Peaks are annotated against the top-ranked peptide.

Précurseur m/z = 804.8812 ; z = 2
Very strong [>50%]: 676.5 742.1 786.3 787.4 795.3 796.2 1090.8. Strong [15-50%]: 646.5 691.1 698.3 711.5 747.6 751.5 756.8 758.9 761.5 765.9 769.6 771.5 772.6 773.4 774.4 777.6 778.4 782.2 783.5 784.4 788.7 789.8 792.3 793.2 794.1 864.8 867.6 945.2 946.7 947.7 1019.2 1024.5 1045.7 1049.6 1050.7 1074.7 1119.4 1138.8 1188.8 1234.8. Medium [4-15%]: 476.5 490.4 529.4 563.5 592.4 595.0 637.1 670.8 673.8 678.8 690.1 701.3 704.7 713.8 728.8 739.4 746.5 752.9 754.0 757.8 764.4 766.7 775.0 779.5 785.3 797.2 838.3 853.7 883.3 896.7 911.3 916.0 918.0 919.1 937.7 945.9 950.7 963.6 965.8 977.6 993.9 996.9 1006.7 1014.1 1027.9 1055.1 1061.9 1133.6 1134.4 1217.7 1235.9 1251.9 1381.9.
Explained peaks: 490.4: y4 | 646.5: y6 | 946.7: y8 | 1074.7: y9 | 1188.8: y10 | 676.5: y11^2 | 963.6: b7 | 1234.8: b10 | 783.5: b6-NH3 | 796.2: precursor-H2O^2 | 947.7: y8 M+1 | 1235.9: b10 M+1
Peptide: AWYNQHYGVDLSR
Est. probability: 0.99
Other contenders: n/a
Modifications: none
Formula: C73H101N21O21
Calculated mass: 1607.7481 Da
Precursor error: -0.2 ppm
Share of listed intensity explained: 19%
Source protein: 40S ribosomal protein S8 (SELMODRAFT_101634, D8QYB4)
Protein's organism: Selaginella moellendorffii

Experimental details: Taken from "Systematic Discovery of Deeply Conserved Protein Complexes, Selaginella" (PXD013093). Biological source: Selaginella moellendorffii. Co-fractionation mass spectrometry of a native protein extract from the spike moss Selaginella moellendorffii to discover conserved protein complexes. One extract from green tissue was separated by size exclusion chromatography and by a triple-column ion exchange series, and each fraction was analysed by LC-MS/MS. Experimental condition: run type: fraction series; material: green tissue; extract: native protein extract, size exclusion chromatography; fraction: SEC fraction 12. Proteins were digested with trypsin. Source instrument: Orbitrap Fusion Lumos. Fragment m/z values are accurate only to about 0.5.